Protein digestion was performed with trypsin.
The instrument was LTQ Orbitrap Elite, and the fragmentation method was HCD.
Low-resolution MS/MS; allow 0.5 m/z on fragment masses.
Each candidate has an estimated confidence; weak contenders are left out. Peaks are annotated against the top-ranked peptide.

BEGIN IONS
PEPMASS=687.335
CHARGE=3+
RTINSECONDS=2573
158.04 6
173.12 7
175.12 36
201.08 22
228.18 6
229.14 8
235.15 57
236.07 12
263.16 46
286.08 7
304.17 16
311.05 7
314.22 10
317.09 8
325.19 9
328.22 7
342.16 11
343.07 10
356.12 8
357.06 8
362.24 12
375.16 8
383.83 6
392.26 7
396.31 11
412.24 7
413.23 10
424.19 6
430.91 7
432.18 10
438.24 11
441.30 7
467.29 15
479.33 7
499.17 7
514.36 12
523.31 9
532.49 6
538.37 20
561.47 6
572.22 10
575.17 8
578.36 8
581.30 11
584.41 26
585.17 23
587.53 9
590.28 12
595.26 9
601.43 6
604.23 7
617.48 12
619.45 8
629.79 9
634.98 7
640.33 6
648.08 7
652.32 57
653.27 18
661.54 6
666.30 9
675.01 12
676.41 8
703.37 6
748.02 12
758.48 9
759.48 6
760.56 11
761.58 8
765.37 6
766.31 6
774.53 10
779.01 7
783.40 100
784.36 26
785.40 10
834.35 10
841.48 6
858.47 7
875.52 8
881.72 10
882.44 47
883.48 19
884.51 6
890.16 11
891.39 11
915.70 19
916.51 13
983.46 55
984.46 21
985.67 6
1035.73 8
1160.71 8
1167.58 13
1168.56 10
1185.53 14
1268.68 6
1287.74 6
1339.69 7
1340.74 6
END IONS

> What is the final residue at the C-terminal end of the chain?
R, arginine.

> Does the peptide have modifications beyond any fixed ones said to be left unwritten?
Yes, record oxidation on W10.

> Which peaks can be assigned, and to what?
175.12 [y1 +R] | 304.17 [y2 +E] | 467.29 [y3 +Y] | 538.37 [y4 +A] | 652.32 [y5 +N] | 783.40 [y6 +M] | 392.26 [y6(2+)] | 882.44 [y7 +V] | 983.46 [y8 +T] | 1185.53 [y9 +W[Oxidation]] | 263.16 [b2 +YV] | 362.24 [b3 +V] | 590.28 [b6 +NGG] | 703.37 [b7 +I] | 774.53 [b8 +A] | 875.52 [b9 +T] | 438.24 [b9(2+)] | 286.08 [y2-18] | 765.37 [y6-18] | 1167.58 [y9-18] | 584.41 [y9-18(2+)] | 572.22 [b6-18] | 858.47 [b9-17] | 235.15 [a2] | 653.27 [y5 13C] | 784.36 [y6 13C] | 883.48 [y7 13C] | 984.46 [y8 13C] | 1168.56 [y9-18 13C]

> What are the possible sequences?
YVVNGGIATW[Oxidation]TVMNAYER - 99%

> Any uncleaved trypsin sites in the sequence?
Count: 0.

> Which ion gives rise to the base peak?
m/z 783.40 is y6: the last 6 residues (MNAYER), charge 1+.